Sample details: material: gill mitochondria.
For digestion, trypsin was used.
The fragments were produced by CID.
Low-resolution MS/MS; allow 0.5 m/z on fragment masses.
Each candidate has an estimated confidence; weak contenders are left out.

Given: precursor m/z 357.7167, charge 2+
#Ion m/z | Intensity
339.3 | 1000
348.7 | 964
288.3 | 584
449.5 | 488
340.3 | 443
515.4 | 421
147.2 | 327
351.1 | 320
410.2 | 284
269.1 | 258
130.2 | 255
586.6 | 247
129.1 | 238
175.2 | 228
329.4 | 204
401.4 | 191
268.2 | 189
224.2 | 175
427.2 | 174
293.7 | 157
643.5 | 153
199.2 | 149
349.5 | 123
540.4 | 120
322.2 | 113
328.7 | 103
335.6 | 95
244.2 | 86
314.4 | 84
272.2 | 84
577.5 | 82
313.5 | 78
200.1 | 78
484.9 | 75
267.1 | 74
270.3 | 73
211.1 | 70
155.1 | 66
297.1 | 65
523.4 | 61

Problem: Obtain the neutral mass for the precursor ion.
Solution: 713.419 Da, where the mass equals 2 times (m/z − 1.00728).

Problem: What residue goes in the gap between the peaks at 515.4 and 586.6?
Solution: Gap: 71.2 | Match: alanine (A) | Residue mass: 71.0

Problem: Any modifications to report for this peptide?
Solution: No, nothing to report.

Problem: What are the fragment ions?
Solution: 175.2 (y1), 288.3 (y2), 401.4 (y3), 515.4 (y4), 586.6 (y5), 293.7 (y5^2), 643.5 (y6), 322.2 (y6^2), 129.1 (b2), 200.1 (b3), 314.4 (b4), 427.2 (b5), 540.4 (b6), 297.1 (b4-NH3), 410.2 (b5-NH3), 523.4 (b6-NH3), 348.7 (parent-H2O^2)

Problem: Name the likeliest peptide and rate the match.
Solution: AGANILR, firm

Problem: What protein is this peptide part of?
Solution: ADP/ATP translocase (CGI_10025401, K1R0Y9), residues 272 to 278; it is shared, with other genes numbering 5.

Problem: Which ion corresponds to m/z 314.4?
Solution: The signal at m/z 314.4 corresponds to b4, namely the first 4 residues (AGAN), charge 1+.

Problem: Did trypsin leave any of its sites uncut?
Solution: No.

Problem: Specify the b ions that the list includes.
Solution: b2, b3, b4, b5 and b6.